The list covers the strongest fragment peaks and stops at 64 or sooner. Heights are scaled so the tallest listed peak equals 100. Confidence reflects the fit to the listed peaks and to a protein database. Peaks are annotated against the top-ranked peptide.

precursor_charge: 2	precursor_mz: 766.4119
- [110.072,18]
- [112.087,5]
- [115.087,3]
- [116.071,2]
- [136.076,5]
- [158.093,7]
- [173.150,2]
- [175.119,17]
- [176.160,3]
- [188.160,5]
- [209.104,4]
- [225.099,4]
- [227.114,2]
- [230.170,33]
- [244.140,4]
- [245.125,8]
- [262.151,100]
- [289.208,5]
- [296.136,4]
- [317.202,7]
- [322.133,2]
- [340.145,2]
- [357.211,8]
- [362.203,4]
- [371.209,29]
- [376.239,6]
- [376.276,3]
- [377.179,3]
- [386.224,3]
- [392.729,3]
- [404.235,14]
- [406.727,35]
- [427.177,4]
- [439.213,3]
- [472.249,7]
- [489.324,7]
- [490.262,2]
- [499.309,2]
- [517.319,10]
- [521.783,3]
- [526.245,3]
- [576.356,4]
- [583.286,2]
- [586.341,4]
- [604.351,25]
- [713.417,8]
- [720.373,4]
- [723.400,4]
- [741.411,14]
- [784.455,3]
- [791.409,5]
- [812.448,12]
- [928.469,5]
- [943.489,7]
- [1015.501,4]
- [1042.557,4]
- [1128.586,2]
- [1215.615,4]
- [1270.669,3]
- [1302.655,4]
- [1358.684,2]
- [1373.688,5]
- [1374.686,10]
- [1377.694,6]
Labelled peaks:
y1 +R 175.119
y2 +S 262.151
y3 +D 377.179
y4 +I 490.262
y6 +MV 720.373
y7 +A 791.409
y8 +H 928.469
y9 +S 1015.501
y10 +L 1128.586
y11 +S 1215.615
b1 +[TMT6plex]-S 317.202
b2 +S 404.235
b3 +L 517.319
b4 +S 604.351
b5 +H 741.411
b6 +A 812.448
b6²⁺ 406.727
b7 +M 943.489
b7²⁺ 472.249
b8 +V 1042.557
b8²⁺ 521.783
b10 +ID 1270.669
y1-NH3 158.093
y2-H2O 244.140
y2-NH3 245.125
b2-H2O 386.224
b3-H2O 499.309
b4-H2O 586.341
b5-H2O 723.400
a1 289.208
a2 376.239
a3 489.324
a4 576.356
a5 713.417
a6 784.455
int(HA) 209.104
int(SH) 225.099
int(SHA) 296.136
int(HAM) 340.145
int(SHAM) 427.177
int(HAMV) 439.213
immonium H 110.072
immonium R-NH3 112.087
intact tag 230.170
ID: [TMT6plex]-SSLSHAMVIDSR
Posterior probability: 0.99
Elemental formula: C61[13C]4H111N18[15N]O21S; Monoisotopic mass: 1530.8027 Da; Mass error: +4.3 ppm; Explained intensity: 81%; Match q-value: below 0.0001; Order taken from the database: none

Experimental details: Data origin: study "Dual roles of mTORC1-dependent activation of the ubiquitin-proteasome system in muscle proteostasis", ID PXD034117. Material from Mus musculus was analysed. Sample details: material: skeletal muscle. Enzyme: trypsin. The measurements were made on Q Exactive HF.